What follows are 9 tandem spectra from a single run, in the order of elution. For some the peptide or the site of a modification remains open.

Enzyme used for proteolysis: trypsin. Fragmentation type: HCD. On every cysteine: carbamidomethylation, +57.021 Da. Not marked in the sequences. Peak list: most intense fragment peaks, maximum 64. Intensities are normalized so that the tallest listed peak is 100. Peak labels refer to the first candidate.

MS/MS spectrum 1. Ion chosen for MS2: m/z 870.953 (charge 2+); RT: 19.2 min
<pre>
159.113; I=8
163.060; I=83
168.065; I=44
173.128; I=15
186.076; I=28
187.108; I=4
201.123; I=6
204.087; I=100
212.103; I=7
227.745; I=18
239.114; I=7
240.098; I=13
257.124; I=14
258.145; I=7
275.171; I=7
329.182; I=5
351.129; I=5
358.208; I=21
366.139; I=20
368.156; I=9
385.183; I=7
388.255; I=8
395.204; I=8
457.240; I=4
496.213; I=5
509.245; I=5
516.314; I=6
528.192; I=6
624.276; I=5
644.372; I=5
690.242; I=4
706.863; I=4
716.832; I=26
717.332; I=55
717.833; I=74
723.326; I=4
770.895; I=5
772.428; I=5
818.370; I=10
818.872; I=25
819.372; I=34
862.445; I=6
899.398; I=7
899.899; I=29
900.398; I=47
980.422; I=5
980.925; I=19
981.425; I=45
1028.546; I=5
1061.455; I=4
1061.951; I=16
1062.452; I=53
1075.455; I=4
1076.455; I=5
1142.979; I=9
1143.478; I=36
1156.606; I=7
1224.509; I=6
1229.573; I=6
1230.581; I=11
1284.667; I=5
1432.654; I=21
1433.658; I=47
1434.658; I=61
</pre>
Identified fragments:
275.171 → y(2) +QK
388.255 → y(3) +L
516.314 → y(4) +Q
644.372 → y(5) +Q
772.428 → y(6) +Q
1028.546 → y(8) +QQ
1156.606 → y(9) +Q
1284.667 → y(10) +Q
706.863 → y(11)++ +Q
770.895 → y(12)++ +Q
201.123 → b(2) +SL
329.182 → b(3) +Q
457.240 → b(4) +Q
258.145 → y(2)-NH3
173.128 → a(2)
862.445 → precursor-NH3++
ID: SLQQQQQQQQQLQK
Confidence: 90%

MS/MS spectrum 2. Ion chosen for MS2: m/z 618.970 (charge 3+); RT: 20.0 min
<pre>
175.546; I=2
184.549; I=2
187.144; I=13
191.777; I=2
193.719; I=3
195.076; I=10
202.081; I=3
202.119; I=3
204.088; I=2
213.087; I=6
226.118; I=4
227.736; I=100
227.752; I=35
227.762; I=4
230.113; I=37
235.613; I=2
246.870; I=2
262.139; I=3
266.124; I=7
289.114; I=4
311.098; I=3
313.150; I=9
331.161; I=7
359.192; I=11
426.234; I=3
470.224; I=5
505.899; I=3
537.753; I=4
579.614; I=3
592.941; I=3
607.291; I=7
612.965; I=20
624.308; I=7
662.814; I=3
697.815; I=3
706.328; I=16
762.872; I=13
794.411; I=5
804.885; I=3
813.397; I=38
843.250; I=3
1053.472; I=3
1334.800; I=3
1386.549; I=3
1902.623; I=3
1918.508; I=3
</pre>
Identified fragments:
262.139 → y(2) +DK
359.192 → y(3) +P
624.308 → y(5) +HQ
794.411 → y(7) +GI
662.814 → y(13)++
706.328 → y(14)++ +S
762.872 → y(15)++ +I
813.397 → y(16)++ +T
230.113 → b(2) +TQ
331.161 → b(3) +T
470.224 → y(4)-NH3
235.613 → y(4)-NH3++
697.815 → y(14)-NH3++
804.885 → y(16)-NH3++
213.087 → b(2)-NH3
313.150 → b(3)-H2O
426.234 → b(4)-H2O
202.119 → a(2)
612.965 → precursor-H2O+++
202.081 → int. SN
226.118 → int. QP
266.124 → int. HQ
289.114 → int. SNS
ID: TQTISNSGSANGIHQPDK
Confidence: 90%

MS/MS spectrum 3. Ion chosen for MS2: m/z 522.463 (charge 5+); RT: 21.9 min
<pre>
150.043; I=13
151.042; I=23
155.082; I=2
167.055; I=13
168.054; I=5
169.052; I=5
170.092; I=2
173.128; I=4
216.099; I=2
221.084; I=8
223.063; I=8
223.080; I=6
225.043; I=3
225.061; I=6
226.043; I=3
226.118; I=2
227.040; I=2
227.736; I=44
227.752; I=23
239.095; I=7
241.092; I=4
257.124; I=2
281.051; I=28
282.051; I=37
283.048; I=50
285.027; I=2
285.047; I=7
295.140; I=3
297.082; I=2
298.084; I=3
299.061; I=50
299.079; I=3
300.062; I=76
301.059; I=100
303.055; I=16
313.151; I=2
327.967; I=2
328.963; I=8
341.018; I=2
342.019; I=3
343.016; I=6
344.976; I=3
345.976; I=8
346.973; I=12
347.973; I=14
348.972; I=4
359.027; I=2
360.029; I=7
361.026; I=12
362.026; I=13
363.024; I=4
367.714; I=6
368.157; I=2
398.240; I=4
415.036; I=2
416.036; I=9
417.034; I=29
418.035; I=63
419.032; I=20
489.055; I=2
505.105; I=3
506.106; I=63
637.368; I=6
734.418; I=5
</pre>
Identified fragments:
398.240 → y(4)
637.368 → y(7) +PAA
734.418 → y(8) +P
367.714 → y(8)++
216.099 → b(3) +GGT
313.151 → b(4) +P
295.140 → b(4)-H2O
ID: GGTPPQQQQQQQQQPGASPPAAPGPK
Confidence: 60%
Close rivals: another sequence or form (prob. 40%)

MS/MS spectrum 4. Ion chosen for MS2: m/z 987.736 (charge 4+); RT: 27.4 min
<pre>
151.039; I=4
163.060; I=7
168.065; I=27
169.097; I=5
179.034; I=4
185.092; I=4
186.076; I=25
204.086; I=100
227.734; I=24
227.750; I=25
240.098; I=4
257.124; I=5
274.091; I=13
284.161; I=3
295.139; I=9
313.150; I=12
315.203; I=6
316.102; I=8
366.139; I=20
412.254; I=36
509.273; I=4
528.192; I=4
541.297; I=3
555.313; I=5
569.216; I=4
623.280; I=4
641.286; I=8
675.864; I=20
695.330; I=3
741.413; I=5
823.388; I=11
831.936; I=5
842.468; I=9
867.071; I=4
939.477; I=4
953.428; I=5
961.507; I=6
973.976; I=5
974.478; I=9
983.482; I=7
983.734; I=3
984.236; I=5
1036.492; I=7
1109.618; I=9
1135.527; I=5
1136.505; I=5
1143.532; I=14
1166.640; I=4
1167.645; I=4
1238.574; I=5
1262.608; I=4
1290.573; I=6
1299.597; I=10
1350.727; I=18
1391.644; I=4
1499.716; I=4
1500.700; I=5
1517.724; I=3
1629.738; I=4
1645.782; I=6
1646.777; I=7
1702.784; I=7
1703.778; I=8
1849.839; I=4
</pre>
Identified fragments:
315.203 → y(3) +PAK
412.254 → y(4) +P
541.297 → y(5) +E
741.413 → y(7) +SL
842.468 → y(8) +T
1109.618 → y(11) +PAV
555.313 → y(11)++
1166.640 → y(12) +G
1350.727 → y(14) +PS
675.864 → y(14)++
831.936 → y(17)++ +PSQ
695.330 → b(11)++
1517.724 → b(12) +Q
1645.782 → b(13) +Q
823.388 → b(13)++
1143.532 → b(20)++
1299.597 → b(23)++ +PSQ
1391.644 → b(25)++ +PS
1499.716 → b(12)-H2O
1500.700 → b(12)-NH3
983.482 → precursor-NH3++++
295.139 → int. PSQ-H2O
313.150 → int. PSQ
509.273 → int. PSGPAV
983.734 → precursor-NH3++++ isotope
1167.645 → y(12) isotope
1646.777 → b(13) isotope
ID: QVQHQQQQQQQQQPGQGTAEPSQPSGPAVTSLEPPAK
Confidence: 90%

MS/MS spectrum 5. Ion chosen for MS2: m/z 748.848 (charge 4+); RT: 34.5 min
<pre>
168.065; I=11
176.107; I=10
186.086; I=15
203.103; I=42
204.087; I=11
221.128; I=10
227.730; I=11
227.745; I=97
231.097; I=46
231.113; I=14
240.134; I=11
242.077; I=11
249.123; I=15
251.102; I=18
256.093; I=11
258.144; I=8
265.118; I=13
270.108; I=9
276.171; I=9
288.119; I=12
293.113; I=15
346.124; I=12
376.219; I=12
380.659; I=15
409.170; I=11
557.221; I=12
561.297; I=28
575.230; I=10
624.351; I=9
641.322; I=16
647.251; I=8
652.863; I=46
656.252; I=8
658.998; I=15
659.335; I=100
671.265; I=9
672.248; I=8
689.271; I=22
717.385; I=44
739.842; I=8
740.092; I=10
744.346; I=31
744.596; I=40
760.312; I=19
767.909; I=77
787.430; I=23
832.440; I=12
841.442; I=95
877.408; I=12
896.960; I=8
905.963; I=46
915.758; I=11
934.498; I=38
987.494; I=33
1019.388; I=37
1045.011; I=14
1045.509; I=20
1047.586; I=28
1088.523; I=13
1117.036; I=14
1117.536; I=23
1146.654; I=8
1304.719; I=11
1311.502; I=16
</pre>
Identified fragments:
376.219 → y(3) +TQK
659.335 → y(6) +PGE
787.430 → y(7) +K
934.498 → y(8) +F
1047.586 → y(9) +I
1146.654 → y(10) +V
624.351 → y(11)++ +T
1304.719 → y(12) +G
652.863 → y(12)++
717.385 → y(13)++ +E
767.909 → y(14)++ +T
841.442 → y(15)++ +F
561.297 → y(15)+++
905.963 → y(16)++ +E
987.494 → y(17)++ +Y
1045.011 → y(18)++ +D
1088.523 → y(19)++ +S
1117.036 → y(20)++ +G
231.097 → b(2) +TE
346.124 → b(3) +D
575.230 → b(6) +GTA
689.271 → b(7) +N
760.312 → b(8) +A
1019.388 → b(11) +GSD
1311.502 → b(13) +YE
258.144 → y(2)-NH3
641.322 → y(6)-H2O
832.440 → y(15)-H2O++
896.960 → y(16)-H2O++
557.221 → b(6)-H2O
671.265 → b(7)-H2O
672.248 → b(7)-NH3
203.103 → a(2)
744.346 → precursor-H2O++++
744.596 → precursor-NH3++++
186.086 → int. AN
221.128 → int. FT-CO
231.113 → int. FT-H2O
249.123 → int. FT
265.118 → int. YE-CO
270.108 → int. TEG-H2O
276.171 → int. FK
288.119 → int. TEG
293.113 → int. YE
1045.509 → y(18)++ isotope
1117.536 → y(20)++ isotope
ID: TEDGTANAGSDYEFTEGTVIFKPGETQK
Confidence: 99%

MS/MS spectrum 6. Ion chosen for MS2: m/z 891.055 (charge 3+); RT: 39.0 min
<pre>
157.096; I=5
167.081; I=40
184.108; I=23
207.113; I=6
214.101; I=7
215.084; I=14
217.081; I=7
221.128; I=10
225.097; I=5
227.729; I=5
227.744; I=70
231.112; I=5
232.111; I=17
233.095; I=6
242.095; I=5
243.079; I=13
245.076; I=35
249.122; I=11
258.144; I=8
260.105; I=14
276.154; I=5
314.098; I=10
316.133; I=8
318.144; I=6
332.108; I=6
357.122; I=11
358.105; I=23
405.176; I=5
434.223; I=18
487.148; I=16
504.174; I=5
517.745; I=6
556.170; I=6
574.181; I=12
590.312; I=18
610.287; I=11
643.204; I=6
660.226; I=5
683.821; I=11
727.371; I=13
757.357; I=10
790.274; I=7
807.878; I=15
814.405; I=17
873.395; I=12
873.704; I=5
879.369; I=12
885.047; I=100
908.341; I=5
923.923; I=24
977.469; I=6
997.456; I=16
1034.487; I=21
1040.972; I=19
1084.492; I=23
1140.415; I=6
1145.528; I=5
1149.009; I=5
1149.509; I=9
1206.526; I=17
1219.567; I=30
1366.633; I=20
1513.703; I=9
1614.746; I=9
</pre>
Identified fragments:
276.154 → y(2) +EK
434.223 → y(4) +SA
590.312 → y(6) +GV
727.371 → y(7) +H
814.405 → y(8) +S
977.469 → y(9) +Y
1034.487 → y(10) +G
517.745 → y(10)++
1219.567 → y(12) +GQ
610.287 → y(12)++
1366.633 → y(13) +F
683.821 → y(13)++
1513.703 → y(14) +F
757.357 → y(14)++
1614.746 → y(15) +T
807.878 → y(15)++
873.395 → y(16)++ +M
923.923 → y(17)++ +T
997.456 → y(18)++ +F
1040.972 → y(19)++ +S
1084.492 → y(20)++ +S
1149.009 → y(21)++ +E
1206.526 → y(22)++ +D
260.105 → b(2) +QM
504.174 → b(4) +DE
258.144 → y(2)-H2O
1145.528 → y(11)-NH3
242.095 → b(2)-H2O
243.079 → b(2)-NH3
357.122 → b(3)-H2O
358.105 → b(3)-NH3
487.148 → b(4)-NH3
574.181 → b(5)-NH3
660.226 → b(6)-H2O
908.341 → b(8)-H2O
232.111 → a(2)
885.047 → precursor-H2O+++
157.096 → int. GV
215.084 → int. TM-H2O
217.081 → int. ES
221.128 → int. FT-CO
225.097 → int. SH
231.112 → int. FT-H2O
233.095 → int. TM
245.076 → int. DE
249.122 → int. FT
314.098 → int. DES-H2O
332.108 → int. DES
1149.509 → y(21)++ isotope
ID: QMDESSFTMTFFGQGYSHGVSAEK
Confidence: 99%

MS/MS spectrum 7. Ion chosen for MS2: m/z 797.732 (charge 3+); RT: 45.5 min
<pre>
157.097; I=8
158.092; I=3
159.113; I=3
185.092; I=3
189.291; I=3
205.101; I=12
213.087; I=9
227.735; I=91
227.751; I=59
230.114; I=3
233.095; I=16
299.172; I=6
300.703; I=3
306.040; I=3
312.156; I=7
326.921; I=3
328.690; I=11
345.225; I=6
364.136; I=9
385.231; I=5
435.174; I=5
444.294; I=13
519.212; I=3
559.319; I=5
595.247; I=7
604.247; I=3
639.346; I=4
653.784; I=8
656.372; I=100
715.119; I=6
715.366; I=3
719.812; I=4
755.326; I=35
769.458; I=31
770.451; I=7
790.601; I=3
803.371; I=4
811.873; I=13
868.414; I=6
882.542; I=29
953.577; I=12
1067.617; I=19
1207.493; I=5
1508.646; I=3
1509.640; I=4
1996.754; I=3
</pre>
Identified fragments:
345.225 → y(3) +LGR
444.294 → y(4) +V
559.319 → y(5) +D
656.372 → y(6) +P
328.690 → y(6)++
769.458 → y(7) +I
385.231 → y(7)++
882.542 → y(8) +L
953.577 → y(9) +A
1067.617 → y(10) +N
233.095 → b(2) +TM
364.136 → b(3) +M
435.174 → b(4) +A
1509.640 → b(15)
158.092 → y(1)-NH3
639.346 → y(6)-NH3
1207.493 → b(12)-H2O
205.101 → a(2)
185.092 → int. PD-CO
213.087 → int. PD
230.114 → int. QT
299.172 → int. NAL
312.156 → int. PDV
ID: TMMACGGSIQTSVNALIPDVLGR
Confidence: 99%

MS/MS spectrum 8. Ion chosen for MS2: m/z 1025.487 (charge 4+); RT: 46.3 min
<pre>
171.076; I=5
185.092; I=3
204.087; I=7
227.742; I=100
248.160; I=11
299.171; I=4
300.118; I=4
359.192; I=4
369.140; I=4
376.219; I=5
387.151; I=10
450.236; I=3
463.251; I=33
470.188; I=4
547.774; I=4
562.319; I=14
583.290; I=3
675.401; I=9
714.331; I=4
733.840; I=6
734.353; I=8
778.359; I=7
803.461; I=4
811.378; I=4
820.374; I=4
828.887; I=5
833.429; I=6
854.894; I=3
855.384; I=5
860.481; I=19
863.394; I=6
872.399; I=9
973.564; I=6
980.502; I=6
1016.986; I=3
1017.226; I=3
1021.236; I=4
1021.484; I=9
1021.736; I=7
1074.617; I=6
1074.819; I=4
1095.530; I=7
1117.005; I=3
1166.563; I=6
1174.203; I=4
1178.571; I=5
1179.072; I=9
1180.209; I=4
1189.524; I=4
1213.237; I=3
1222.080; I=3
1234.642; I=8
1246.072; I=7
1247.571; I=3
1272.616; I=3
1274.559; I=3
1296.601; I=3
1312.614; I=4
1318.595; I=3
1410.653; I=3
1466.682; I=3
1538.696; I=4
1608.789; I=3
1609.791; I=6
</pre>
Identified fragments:
248.160 → y(2) +TK
376.219 → y(3) +Q
463.251 → y(4) +S
562.319 → y(5) +V
675.401 → y(6) +I
803.461 → y(7) +Q
860.481 → y(8) +G
973.564 → y(9) +L
1074.617 → y(10) +T
1234.642 → y(11) +C
1608.789 → y(15)
1178.571 → y(22)++
1222.080 → y(23)++ +S
1272.616 → y(24)++ +T
714.331 → b(12)++
778.359 → b(14)++ +GA
828.887 → b(15)++ +T
872.399 → b(16)++ +S
1189.524 → b(22)++
1246.072 → b(23)++ +L
359.192 → y(3)-NH3
450.236 → b(4)-NH3
734.353 → b(6)-NH3
833.429 → b(7)-NH3
980.502 → b(8)-NH3
1095.530 → b(9)-NH3
547.774 → b(9)-H2O++
1166.563 → b(10)-NH3
583.290 → b(10)-H2O++
1466.682 → b(13)-H2O
733.840 → b(13)-H2O++
1538.696 → b(14)-NH3
820.374 → b(15)-NH3++
863.394 → b(16)-H2O++
1021.236 → precursor-NH3++++
185.092 → int. SP
299.171 → int. LGQ
387.151 → int. PSSD
1021.484 → precursor-NH3++++ isotope
1021.736 → precursor-NH3++++ 2nd isotope
1179.072 → y(22)++ isotope
1609.791 → y(15) isotope
ID: QPLQFHVFDAEDGATSPSSDTFLGSTECTLGQIVSQTK
Confidence: 90%

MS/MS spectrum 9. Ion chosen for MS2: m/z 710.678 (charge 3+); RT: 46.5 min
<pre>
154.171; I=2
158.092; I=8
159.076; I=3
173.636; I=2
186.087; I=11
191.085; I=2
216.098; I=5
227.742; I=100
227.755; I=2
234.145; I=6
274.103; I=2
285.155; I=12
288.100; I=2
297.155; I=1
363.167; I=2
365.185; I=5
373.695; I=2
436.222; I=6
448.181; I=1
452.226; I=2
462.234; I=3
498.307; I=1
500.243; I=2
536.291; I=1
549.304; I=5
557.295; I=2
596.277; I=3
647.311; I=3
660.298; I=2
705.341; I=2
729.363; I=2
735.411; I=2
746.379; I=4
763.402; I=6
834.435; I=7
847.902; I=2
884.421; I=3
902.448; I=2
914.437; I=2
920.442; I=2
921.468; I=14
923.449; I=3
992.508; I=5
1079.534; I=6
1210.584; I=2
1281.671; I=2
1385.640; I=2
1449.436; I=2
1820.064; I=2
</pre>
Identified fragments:
234.145 → y(2) +SK
365.185 → y(3) +M
436.222 → y(4) +A
549.304 → y(5) +L
763.402 → y(7) +DV
834.435 → y(8) +A
921.468 → y(9) +S
992.508 → y(10) +A
1079.534 → y(11) +S
1210.584 → y(12) +M
186.087 → b(2) +NA
285.155 → b(3) +V
500.243 → b(5) +SQ
647.311 → b(6) +F
746.379 → b(7) +V
920.442 → b(9) +SS
373.695 → y(7)-NH3++
452.226 → y(9)-H2O++
914.437 → y(18)-H2O++
729.363 → b(7)-NH3
158.092 → a(2)
159.076 → int. SA
216.098 → int. SQ
274.103 → int. SAD
363.167 → int. SQF
462.234 → int. VSQF
ID: NAVSQFVSSMSASADVLAMSK
Confidence: 99%